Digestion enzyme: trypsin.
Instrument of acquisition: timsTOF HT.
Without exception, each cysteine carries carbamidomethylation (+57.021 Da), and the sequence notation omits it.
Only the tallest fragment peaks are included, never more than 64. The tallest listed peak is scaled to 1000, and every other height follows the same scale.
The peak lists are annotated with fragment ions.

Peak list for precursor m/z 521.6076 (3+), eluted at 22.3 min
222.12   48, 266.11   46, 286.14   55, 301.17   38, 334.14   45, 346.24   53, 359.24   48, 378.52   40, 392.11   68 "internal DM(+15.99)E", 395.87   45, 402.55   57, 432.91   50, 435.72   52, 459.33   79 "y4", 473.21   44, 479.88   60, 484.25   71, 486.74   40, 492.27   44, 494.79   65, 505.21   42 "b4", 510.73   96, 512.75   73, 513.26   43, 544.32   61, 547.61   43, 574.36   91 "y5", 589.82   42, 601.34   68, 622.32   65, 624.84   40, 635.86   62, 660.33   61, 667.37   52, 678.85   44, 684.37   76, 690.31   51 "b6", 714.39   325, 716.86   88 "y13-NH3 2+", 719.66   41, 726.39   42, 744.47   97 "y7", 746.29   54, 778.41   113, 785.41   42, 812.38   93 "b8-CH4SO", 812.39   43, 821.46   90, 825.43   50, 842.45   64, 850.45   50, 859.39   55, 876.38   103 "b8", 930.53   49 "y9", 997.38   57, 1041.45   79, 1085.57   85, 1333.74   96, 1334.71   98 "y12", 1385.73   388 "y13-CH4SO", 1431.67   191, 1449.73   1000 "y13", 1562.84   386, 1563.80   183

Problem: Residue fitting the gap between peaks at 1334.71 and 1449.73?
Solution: Peak-to-peak difference 115.02; matches aspartate (D), residue mass 115.03.

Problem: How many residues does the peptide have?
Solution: Peptide length = 14 residues.

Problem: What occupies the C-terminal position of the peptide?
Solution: That is lysine (K).

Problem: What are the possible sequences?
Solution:
  IDM(+15.99)EKGEGLDLAKK (prob. 99%)